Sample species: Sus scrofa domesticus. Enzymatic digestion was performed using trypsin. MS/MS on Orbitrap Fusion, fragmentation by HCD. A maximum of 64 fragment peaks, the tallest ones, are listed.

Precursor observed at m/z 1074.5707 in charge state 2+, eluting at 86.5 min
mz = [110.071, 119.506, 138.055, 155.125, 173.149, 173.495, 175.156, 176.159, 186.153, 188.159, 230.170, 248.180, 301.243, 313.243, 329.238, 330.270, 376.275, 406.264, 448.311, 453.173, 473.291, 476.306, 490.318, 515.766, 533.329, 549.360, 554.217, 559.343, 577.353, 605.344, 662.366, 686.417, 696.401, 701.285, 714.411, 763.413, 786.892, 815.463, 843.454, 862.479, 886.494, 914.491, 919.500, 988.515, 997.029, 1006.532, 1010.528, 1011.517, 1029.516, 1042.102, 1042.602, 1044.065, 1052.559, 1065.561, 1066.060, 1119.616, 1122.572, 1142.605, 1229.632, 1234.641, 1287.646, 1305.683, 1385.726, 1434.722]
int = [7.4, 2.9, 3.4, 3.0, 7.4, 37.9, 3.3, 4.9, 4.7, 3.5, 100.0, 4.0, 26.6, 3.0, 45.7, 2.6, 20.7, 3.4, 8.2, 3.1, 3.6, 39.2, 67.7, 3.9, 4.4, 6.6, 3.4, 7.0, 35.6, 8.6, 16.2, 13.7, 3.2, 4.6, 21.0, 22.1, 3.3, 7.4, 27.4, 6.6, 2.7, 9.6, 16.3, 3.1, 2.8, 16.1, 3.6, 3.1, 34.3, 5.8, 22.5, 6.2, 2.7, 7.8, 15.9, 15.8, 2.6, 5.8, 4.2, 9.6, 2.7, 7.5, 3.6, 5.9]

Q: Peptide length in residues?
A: 16 residues.

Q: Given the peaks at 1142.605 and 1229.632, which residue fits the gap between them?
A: Peak-to-peak difference 87.027; matches serine (S), residue mass 87.032.

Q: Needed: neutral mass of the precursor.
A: Neutral mass: 2147.127 Da; formula: (m/z − 1.00728) × 2.

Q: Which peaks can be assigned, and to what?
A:
* 110.071 = imm H
* 230.170 = cleaved tag
* 301.243 = a_1
* 329.238 = b_1
* 376.275 = y_1
* 448.311 = a_2
* 453.173 = HEAD internal
* 473.291 = y_2-NH3
* 476.306 = b_2
* 490.318 = y_2
* 549.360 = a_3
* 559.343 = b_3-H2O
* 577.353 = b_3
* 605.344 = y_3
* 662.366 = y_4
* 686.417 = a_4
* 696.401 = b_4-H2O
* 714.411 = b_4
* 763.413 = y_5
* 815.463 = a_5
* 843.454 = b_5
* 862.479 = y_6
* 886.494 = a_6
* 914.491 = b_6
* 919.500 = y_7
* 988.515 = y_8-H2O
* 1006.532 = y_8
* 1029.516 = b_7
* 1065.561 = precursor-H2O^2+
* 1066.060 = precursor-NH3^2+
* 1119.616 = y_9
* 1142.605 = b_8
* 1229.632 = b_9
* 1234.641 = y_10
* 1305.683 = y_11
* 1385.726 = b_11
* 1434.722 = y_12

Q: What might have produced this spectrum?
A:
  (tmt)-VFTHEADLSGVTGDNK(tmt) (near certain)